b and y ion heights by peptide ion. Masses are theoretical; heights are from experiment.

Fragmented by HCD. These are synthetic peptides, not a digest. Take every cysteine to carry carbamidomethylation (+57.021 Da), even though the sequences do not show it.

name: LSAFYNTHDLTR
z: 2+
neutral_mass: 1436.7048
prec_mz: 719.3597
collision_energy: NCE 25
| peak_mz | Rel. Int. | Ion |
| --- | --- | --- |
| 619.302 | 10000 | y10(2+) |
| 1019.490 | 8999 | y8 |
| 856.427 | 7798 | y7 |
| 662.818 | 7500 | y11(2+) |
| 583.783 | 6602 | y9(2+) |
| 510.249 | 3701 | y8(2+) |
| 742.384 | 3401 | y6 |
| 1166.559 | 3101 | y9 |
| 641.337 | 3000 | y5 |
| 389.251 | 2200 | y3 |
| 504.278 | 2100 | y4 |
| 272.160 | 1600 | b3 |
| 1237.596 | 1500 | y10 |
| 1049.469 | 1300 | b9 |
| 201.123 | 1200 | b2 |
| 419.229 | 1200 | b4 |
| 175.119 | 1100 | y1 |
| 934.442 | 800 | b8 |
| 276.167 | 700 | y2 |
| 582.292 | 700 | b5 |
| 1324.628 | 700 | y11 |
| 428.717 | 500 | y7(2+) |
| 1162.553 | 500 | b10 |

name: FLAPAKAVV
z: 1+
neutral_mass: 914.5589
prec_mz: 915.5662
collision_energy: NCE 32
| peak_mz | Rel. Int. | Ion |
| --- | --- | --- |
| 699.419 | 10000 | b7 |
| 584.377 | 8901 | y6 |
| 798.487 | 5898 | b8 |
| 416.287 | 3799 | y4 |
| 261.160 | 3201 | b2 |
| 655.414 | 2500 | y7 |
| 332.197 | 2100 | b3 |
| 628.382 | 1600 | b6 |
| 429.250 | 1100 | b4 |
| 500.287 | 1100 | b5 |
| 487.324 | 400 | y5 |
| 217.155 | 200 | y2 |

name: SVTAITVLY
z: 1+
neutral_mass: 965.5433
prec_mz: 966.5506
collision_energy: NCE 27
| peak_mz | Rel. Int. | Ion |
| --- | --- | --- |
| 359.193 | 10000 | b4 |
| 573.324 | 6416 | b6 |
| 472.277 | 6040 | b5 |
| 672.393 | 3962 | b7 |
| 295.165 | 2642 | y2 |
| 785.477 | 2075 | b8 |
| 288.155 | 1887 | b3 |
| 187.108 | 755 | b2 |
| 495.281 | 755 | y4 |
| 608.365 | 378 | y5 |

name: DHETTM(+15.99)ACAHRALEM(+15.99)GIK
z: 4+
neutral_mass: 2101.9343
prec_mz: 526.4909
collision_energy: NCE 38
| peak_mz | Rel. Int. | Ion |
| --- | --- | --- |
| 253.093 | 10000 | b2 |
| 147.113 | 4399 | y1 |
| 382.136 | 4299 | b3 |
| 571.311 | 2300 | y10(2+) |
| 686.845 | 2300 | y12(2+) |
| 584.231 | 2000 | b5 |
| 483.183 | 1899 | b4 |
| 651.326 | 1700 | y11(2+) |
| 317.218 | 1200 | y3 |
| 731.266 | 1000 | b6 |
| 535.792 | 900 | y9(2+) |
| 260.197 | 700 | y2 |
| 802.304 | 700 | b7 |
| 547.237 | 600 | b14(3+) |
| 464.254 | 400 | y4 |
| 593.296 | 300 | y5 |
| 159.113 | 200 | y3(2+) |
| 933.519 | 200 | y8 |

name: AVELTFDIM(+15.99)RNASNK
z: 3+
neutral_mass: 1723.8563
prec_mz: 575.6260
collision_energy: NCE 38
| peak_mz | Rel. Int. | Ion |
| --- | --- | --- |
| 171.113 | 10000 | b2 |
| 147.113 | 3301 | y1 |
| 300.155 | 2800 | b3 |
| 261.156 | 2500 | y2 |
| 348.188 | 1899 | y3 |
| 656.819 | 1801 | y11(2+) |
| 606.296 | 1700 | y10(2+) |
| 532.761 | 1300 | y9(2+) |
| 475.248 | 1200 | y8(2+) |
| 533.268 | 1000 | y5 |
| 689.369 | 1000 | y6 |
| 713.361 | 800 | y12(2+) |
| 836.404 | 800 | y7 |
| 1064.515 | 800 | y9 |
| 419.225 | 700 | y4 |
| 949.488 | 600 | y8 |
| 777.883 | 500 | y13(2+) |
| 1211.584 | 500 | y10 |
| 345.188 | 300 | y6(2+) |
| 1312.631 | 300 | y11 |
| 418.706 | 200 | y7(2+) |
| 413.239 | 100 | b4 |